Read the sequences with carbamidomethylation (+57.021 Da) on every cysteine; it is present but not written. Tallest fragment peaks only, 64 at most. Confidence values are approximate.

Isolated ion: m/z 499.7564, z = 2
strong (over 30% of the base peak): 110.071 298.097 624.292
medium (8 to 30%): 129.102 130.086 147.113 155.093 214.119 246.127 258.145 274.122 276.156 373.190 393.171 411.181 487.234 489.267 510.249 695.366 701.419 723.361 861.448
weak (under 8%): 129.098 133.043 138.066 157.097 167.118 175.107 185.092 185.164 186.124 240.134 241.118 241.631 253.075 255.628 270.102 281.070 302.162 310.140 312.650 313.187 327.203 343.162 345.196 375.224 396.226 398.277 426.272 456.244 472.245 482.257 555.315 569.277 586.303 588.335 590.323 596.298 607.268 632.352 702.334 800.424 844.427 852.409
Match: HCLVNVEK, probability 99%
Modifications: only the fixed ones; Molecular formula: C42H71N13O13S; Calculated monoisotopic mass: 997.5015 Da; Cleavages seen: 7 of 7; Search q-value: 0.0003; Stretches of unproven order: none
What each peak is:
| m/z | ion |
|---|---|
| 110.071 | imm. H |
| 129.102 | y1-H2O |
| 130.086 | y1-NH3 |
| 133.043 | imm. C(cam) |
| 147.113 | y1 |
| 186.124 | VN-CO internal |
| 214.119 | VN internal |
| 246.127 | CL-CO internal |
| 255.628 | b4²⁺ |
| 258.145 | y2-H2O |
| 270.102 | a2 |
| 274.122 | CL internal |
| 276.156 | y2 |
| 298.097 | b2 |
| 312.650 | b5²⁺ |
| 313.187 | VNV internal |
| 327.203 | LVN internal |
| 343.162 | NVE internal |
| 373.190 | CLV internal |
| 375.224 | y3 |
| 393.171 | b3-H2O |
| 411.181 | b3 |
| 426.272 | LVNV internal |
| 482.257 | a4 |
| 487.234 | CLVN internal |
| 489.267 | y4 |
| 510.249 | b4 |
| 588.335 | y5 |
| 596.298 | a5 |
| 607.268 | b5-NH3 |
| 624.292 | b5 |
| 695.366 | a6 |
| 701.419 | y6 |
| 723.361 | b6 |
| 844.427 | y7-NH3 |
| 852.409 | b7 |
| 861.448 | y7 |

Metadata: Peptides were generated by digestion with trypsin. The measurements were made on Q Exactive.